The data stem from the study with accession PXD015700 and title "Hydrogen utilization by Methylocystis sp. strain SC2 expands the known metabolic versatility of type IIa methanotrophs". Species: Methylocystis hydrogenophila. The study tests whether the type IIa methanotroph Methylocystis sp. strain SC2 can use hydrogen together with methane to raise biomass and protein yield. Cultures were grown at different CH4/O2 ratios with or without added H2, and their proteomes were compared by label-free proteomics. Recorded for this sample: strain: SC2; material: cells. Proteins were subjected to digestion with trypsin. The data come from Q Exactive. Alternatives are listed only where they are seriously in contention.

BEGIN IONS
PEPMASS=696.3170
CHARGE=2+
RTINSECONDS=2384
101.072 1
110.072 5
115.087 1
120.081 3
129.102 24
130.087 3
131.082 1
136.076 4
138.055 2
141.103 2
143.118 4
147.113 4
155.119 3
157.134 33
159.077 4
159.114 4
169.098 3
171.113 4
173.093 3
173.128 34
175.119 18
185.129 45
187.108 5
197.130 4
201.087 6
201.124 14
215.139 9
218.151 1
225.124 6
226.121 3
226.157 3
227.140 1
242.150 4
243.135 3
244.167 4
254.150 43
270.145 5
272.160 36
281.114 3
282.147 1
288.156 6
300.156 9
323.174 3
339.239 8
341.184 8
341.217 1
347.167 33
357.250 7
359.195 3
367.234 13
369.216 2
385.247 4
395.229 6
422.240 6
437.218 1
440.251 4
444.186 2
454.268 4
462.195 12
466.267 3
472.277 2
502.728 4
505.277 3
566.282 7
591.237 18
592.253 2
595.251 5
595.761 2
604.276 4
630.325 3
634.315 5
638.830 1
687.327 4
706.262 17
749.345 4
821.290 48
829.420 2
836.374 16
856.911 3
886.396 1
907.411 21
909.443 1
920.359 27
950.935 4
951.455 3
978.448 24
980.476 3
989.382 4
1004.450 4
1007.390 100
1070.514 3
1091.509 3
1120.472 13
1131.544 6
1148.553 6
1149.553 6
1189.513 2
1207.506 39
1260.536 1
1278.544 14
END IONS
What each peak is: 175.119 (y1), 347.167 (y3), 462.195 (y4), 591.237 (y5), 706.262 (y6), 821.290 (y7), 920.359 (y8), 1007.390 (y9), 1120.472 (y10), 1207.506 (y11), 1278.544 (y12), 185.129 (b2), 272.160 (b3), 385.247 (b4), 472.277 (b5), 444.186 (y4-H2O), 989.382 (y9-H2O), 595.251 (y11-H2O++), 1260.536 (y12-H2O), 254.150 (b3-H2O), 367.234 (b4-H2O), 454.268 (b5-H2O), 157.134 (a2), 244.167 (a3), 357.250 (a4), 131.082 (int AS-CO), 159.077 (int AS), 159.114 (int SV-CO), 169.098 (int SV-H2O), 173.128 (int SI-CO), 187.108 (int SV), 201.124 (int SI), 270.145 (int SIS-H2O), 288.156 (int SIS), 359.195 (int ASIS)
Call: IASISVDDEDGDR
Assignment confidence: secure
Competing matches: none close
Monoisotopic mass: 1390.6212 Da | Error: -1.3 ppm | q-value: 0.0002 | Order not fixed by the main ion series: G11-D12